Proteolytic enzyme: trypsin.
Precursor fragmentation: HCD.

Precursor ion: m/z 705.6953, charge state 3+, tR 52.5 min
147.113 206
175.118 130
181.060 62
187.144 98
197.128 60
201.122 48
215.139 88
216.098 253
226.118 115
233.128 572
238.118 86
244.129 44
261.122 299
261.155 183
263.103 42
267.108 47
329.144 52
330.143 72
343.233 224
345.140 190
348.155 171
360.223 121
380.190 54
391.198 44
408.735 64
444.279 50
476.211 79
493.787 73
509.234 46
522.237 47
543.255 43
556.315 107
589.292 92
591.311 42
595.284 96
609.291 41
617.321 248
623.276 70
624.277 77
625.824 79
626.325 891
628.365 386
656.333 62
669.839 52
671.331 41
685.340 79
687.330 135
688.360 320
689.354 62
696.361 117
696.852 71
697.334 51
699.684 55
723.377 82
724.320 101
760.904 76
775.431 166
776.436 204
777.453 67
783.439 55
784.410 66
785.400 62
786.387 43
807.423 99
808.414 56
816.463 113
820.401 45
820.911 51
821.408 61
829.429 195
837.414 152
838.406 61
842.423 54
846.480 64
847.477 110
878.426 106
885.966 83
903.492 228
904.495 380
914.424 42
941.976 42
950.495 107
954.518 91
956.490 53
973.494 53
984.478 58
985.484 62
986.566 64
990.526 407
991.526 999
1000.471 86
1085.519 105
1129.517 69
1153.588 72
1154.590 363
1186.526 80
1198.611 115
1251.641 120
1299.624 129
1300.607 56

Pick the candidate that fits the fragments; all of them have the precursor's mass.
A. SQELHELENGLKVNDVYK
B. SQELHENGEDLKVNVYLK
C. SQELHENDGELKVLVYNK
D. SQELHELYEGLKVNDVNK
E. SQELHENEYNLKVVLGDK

SQELHELYEGLKVNDVNK, candidate D.

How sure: confident, 99%
Fragment matches: 147.113: y1; 216.098: b2; 244.129: y2-NH3; 261.155: y2; 329.144: internal VND; 345.140: b3; 360.223: y3; 380.190: internal ELH; 408.735: y7 2+; 493.787: y9 2+; 509.234: internal ELHE; 543.255: internal HELY; 589.292: y5; 595.284: b5; 671.331: y6-NH3; 688.360: y6; 699.684: precursor-H2O 3+; 724.320: b6; 760.904: y13 2+; 816.463: y7; 820.911: b14 2+; 821.408: b14 2+ isotope; 829.429: y14 2+; 837.414: b7; 878.426: b15 2+; 885.966: y15 2+; 941.976: y16-NH3 2+; 950.495: y16 2+; 986.566: y9; 1000.471: b8; 1129.517: b9; 1186.526: b10; 1299.624: b11
Probable second peptide in the scan: ASPYSGAFPSTPVK [z=2] - 343.233: y3; 444.279: y4; 628.365: y6; 775.431: y7; 903.492: y9; 990.526: y10; 1153.588: y11